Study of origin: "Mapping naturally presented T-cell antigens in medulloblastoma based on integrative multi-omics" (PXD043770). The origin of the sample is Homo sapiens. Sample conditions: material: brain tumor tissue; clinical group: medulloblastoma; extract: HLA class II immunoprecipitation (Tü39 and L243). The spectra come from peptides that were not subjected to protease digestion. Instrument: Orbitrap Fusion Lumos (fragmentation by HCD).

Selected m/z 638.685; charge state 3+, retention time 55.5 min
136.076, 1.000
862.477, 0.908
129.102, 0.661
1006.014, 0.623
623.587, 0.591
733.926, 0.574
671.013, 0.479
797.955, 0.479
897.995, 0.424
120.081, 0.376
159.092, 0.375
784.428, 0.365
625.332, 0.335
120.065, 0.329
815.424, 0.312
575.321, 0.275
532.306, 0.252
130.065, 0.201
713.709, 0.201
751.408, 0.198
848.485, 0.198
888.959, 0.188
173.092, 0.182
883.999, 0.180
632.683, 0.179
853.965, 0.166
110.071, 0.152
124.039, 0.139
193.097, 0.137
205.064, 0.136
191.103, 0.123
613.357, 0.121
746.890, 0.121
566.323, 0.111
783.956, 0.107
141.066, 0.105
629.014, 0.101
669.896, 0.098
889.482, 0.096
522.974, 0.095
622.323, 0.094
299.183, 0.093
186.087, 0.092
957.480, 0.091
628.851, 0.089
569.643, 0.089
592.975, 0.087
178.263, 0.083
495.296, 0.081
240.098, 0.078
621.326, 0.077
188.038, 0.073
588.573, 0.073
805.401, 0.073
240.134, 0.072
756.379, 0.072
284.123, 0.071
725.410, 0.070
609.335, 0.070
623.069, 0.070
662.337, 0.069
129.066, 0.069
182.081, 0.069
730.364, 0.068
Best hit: KDRIISEINRLQQEAT
P(correct): 90%
PTMs: none; Chemical formula: C80H140N26O28; Calculated mass: 1913.0330 Da; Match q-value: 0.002; From protein: EMILIN-1 (EMILIN1, Q9Y6C2); Neutral mass: 1913.033 Da; Residues whose order the peaks leave open: K1-R10
Fragment annotation: 862.477 -> b14(2+), 733.926 -> b12(2+), 797.955 -> b13(2+), 897.995 -> b15(2+), 120.065 -> y1, 173.092 -> y2-18, 632.683 -> parent-18(3+), 853.965 -> b14-17(2+), 191.103 -> y2, 613.357 -> b10(2+), 669.896 -> b11(2+), 889.482 -> b15-17(2+), 725.410 -> b12-17(2+)